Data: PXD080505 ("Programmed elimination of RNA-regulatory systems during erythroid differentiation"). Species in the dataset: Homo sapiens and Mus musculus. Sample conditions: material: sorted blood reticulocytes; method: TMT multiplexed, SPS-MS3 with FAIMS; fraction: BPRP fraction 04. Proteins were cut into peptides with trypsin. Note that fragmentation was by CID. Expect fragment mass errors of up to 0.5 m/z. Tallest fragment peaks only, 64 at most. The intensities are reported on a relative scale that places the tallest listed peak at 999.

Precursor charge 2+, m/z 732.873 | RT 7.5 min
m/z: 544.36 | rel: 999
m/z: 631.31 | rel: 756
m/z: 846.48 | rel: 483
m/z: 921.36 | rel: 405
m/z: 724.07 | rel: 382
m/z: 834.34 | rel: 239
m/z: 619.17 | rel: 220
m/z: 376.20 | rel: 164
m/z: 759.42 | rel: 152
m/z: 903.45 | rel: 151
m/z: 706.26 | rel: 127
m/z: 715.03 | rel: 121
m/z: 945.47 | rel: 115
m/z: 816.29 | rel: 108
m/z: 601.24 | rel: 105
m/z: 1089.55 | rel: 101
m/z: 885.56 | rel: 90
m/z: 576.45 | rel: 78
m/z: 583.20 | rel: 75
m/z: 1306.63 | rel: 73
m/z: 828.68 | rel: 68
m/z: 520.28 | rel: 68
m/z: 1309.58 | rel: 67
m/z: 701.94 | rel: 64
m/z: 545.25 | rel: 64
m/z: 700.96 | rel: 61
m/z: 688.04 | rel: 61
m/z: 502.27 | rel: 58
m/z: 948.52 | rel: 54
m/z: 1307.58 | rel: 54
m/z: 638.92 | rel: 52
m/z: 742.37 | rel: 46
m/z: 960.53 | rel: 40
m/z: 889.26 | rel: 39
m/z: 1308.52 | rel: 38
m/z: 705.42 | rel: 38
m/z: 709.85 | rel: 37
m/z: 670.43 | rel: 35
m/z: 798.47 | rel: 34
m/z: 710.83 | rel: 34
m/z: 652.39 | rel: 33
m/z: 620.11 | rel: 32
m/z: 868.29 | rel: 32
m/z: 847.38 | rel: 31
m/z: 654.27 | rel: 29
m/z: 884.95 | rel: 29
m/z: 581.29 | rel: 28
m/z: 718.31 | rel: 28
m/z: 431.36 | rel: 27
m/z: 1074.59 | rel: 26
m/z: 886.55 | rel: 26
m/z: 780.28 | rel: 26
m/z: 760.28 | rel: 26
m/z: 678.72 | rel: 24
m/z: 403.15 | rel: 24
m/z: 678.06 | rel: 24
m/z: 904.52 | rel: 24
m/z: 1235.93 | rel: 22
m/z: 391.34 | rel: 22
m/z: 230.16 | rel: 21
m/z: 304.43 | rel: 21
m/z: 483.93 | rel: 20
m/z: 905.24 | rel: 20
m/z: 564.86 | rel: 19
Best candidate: STDSEVSQSPAK(tmt)
Estimated confidence: 0.99
Next best: none
Modified residues: a TMT 6/10/11-plex tag on K12
Molecular formula: C57[13C]4H102N15[15N]O25
Calculated mass: 1463.7307 Da
Bonds covered: 9 of 11
Precursor neutral mass: 1463.731 Da
Fragment annotation: {"y1": 376.20, "b5-H2O": 502.27, "b5": 520.28, "y3": 544.36, "y3 isotope": 545.25, "y9^2+": 581.29, "b6-H2O": 601.24, "b6": 619.17, "b6 isotope": 620.11, "y4": 631.31, "y10^2+": 638.92, "b7": 706.26, "precursor-H2O^2+": 724.07, "y5-NH3": 742.37, "y5": 759.42, "y5 isotope": 760.28, "b8-H2O": 816.29, "b8": 834.34, "y6": 846.48, "y6 isotope": 847.38, "b9-H2O": 903.45, "b9-H2O isotope": 904.52, "b9": 921.36, "y7": 945.47, "y8": 1074.59, "b11": 1089.55}